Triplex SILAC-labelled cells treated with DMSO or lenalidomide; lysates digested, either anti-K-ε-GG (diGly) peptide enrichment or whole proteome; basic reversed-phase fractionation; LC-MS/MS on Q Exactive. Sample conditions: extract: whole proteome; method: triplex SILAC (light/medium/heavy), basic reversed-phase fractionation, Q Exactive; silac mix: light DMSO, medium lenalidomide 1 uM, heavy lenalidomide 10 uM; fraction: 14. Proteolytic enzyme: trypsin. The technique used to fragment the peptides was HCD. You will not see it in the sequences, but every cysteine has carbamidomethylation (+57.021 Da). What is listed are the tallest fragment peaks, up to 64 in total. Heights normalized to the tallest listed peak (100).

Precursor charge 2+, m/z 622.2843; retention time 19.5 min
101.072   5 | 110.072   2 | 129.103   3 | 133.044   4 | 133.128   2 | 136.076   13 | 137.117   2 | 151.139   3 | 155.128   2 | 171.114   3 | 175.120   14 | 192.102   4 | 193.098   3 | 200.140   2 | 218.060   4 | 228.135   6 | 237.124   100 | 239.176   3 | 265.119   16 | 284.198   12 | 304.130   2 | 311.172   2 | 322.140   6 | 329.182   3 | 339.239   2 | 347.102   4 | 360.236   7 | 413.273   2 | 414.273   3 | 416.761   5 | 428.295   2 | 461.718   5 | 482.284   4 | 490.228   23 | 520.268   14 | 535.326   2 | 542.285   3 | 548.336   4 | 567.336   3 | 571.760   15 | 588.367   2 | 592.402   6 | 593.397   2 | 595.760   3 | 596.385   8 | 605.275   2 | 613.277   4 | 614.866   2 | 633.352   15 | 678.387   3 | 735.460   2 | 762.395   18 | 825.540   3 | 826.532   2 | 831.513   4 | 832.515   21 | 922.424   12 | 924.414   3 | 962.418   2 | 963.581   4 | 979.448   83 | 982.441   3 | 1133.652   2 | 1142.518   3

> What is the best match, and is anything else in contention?
TYGCELCGKR
How sure: 0.99

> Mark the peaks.
133.044 Imm-C(cam) | 136.076 Imm-Y | 175.120 y(1) | 218.060 internal GC | 237.124 a(2) | 265.119 b(2) | 304.130 b(3)-H2O | 322.140 b(3) | 347.102 internal GCE | 360.236 y(3) | 461.718 y(7)++ | 490.228 y(8)++ | 520.268 y(4) | 571.760 y(9)++ | 613.277 p-H2O++ | 633.352 y(5) | 762.395 y(6) | 922.424 y(7) | 962.418 y(8)-NH3 | 979.448 y(8) | 1142.518 y(9)

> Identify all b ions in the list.
b2 and b3.

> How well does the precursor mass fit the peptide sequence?
With a calculated m/z of 622.2815, the error comes to +4.4 ppm.